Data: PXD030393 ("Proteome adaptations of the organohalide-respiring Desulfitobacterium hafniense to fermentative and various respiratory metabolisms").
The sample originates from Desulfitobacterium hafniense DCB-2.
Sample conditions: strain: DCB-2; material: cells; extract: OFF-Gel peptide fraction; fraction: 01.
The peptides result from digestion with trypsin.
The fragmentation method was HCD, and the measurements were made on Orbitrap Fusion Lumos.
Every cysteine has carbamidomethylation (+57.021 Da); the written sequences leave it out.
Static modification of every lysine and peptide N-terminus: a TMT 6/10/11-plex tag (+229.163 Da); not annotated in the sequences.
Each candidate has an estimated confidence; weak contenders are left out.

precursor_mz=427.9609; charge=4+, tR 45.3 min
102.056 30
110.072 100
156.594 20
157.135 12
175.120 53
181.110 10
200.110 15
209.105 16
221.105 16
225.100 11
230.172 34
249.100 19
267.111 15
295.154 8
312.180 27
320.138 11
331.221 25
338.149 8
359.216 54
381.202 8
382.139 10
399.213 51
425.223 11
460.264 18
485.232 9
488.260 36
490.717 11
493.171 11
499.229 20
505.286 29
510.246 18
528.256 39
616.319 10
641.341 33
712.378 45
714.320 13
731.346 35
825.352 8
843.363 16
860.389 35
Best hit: EEQDEHALESHR
ID confidence: very high, 99%
Not ruled out: nothing close
Modifications: only the fixed ones | Elemental formula: C67[13C]4H110N21[15N]O27 | Precursor error: +7.6 ppm | Backbone bonds with an ion: 11 of 11 | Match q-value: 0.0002 | Source protein: Acetyl-CoA acetyltransferase (Dhaf_3545, B8FQA2) | Measured neutral mass: 1707.814 Da | Stretches of unproven order: none
Ion assignments:
mz,ion
110.072,immonium H
359.216,b_1
175.120,y_1
399.213,y_3
712.378,y_6
528.256,y_4
488.260,b_2
731.346,b_4
860.389,b_5
230.172,tag ion
641.341,y_5
102.056,immonium E
312.180,y_2
331.221,a_1
499.229,b_6++
156.594,y_2++
249.100,internal EH-H2O
510.246,y_4-H2O
460.264,a_2
209.105,internal HA
843.363,b_5-NH3
200.110,y_3++
267.111,internal EH
714.320,b_4-NH3
225.100,internal SH
425.223,y_7++
320.138,internal EHA-H2O
490.717,b_6-NH3++
616.319,b_3
382.139,internal DEH
181.110,internal HA-CO
338.149,internal EHA
381.202,y_3-H2O
295.154,y_2-NH3